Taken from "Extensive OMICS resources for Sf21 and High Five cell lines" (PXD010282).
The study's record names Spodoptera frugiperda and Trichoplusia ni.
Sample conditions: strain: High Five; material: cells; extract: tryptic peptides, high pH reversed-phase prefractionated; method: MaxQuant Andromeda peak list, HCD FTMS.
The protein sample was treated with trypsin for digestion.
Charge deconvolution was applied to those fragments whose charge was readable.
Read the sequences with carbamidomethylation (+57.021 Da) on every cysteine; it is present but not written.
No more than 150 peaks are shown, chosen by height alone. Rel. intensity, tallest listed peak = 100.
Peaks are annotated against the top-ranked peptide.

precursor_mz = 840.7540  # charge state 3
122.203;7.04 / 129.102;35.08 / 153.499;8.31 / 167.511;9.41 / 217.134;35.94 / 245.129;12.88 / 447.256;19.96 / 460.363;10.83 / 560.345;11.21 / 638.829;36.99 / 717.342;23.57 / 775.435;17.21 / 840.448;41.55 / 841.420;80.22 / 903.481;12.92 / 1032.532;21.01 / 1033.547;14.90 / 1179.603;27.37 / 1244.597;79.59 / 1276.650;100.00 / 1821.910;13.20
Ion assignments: 1276.650 y11 | 1244.597 b11 | 638.829 y11++ | 217.134 PF-CO internal | 129.102 y1-H2O | 1179.603 y10 | 1032.532 y9 | 447.256 y4 | 775.435 y7 | 903.481 y8 | 245.129 PF internal | 560.345 y5
Possible peptides:
- KVDGKTEEDELPFEQSQITQAK - probable
PTMs: none
Formula: C108H174N28O41
Error: +0.4 ppm
Matched intensity: 66%
Bond coverage: 7 of 21
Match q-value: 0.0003